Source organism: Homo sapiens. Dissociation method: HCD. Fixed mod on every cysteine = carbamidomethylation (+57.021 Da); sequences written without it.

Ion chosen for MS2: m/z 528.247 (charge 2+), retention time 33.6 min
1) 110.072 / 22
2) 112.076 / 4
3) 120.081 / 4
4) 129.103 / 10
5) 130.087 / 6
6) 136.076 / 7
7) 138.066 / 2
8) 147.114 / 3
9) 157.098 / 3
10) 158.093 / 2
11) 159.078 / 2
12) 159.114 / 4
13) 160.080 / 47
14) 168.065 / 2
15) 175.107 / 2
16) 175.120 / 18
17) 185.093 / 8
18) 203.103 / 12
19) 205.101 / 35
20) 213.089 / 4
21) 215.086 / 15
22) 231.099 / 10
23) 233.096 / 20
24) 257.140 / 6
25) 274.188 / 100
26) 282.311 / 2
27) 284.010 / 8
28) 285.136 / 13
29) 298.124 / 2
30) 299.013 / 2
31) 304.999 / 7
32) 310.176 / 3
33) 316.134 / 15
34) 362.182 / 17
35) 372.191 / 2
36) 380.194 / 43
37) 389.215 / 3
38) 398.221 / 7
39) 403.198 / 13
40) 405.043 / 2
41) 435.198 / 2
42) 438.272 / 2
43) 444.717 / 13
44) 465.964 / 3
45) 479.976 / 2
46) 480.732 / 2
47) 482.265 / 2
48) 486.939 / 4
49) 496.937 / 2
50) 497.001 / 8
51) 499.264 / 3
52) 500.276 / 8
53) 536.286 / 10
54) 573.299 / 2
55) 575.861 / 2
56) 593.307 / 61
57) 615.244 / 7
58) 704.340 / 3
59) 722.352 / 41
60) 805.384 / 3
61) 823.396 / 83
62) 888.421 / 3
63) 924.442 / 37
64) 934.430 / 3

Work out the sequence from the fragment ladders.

The precursor m/z of 528.247 at charge 2+ translates to a neutral mass of 1054.479 Da.

With water plus a proton (19.018) as the starting point, the y ladder from the C-terminus reads:
y1 175.120: +156.102 = R
y2 274.188: +99.068 = V
y3 389.215: +115.027 = D
y4 536.286: +147.071 = F
y5 593.307: +57.021 = G
y6 722.352: +129.045 = E
y7 823.396: +101.044 = T
y8 924.442: +101.046 = T
Difference between MH+ and the last y ion: 131.04 = M

Answer: the peptide is MTTEGFDVR, with calculated mass 1054.475 Da.

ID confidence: confident
Peak annotations: immonium F 120.081; y1-NH3 158.093; internal-TT-CO 175.107; y1 175.120; internal-TT-H2O 185.093; internal-TT 203.103; a2 205.101; internal-TE-H2O 213.089; b2-H2O 215.086; internal-TE 231.099; b2 233.096; y2 274.188; b3-H2O 316.134; y3-NH3 372.191; y3 389.215; y7-H2O 2+ 403.198; y4 536.286; y5 593.307; y6-H2O 704.340; y6 722.352; y7-H2O 805.384; y7 823.396; y8 924.442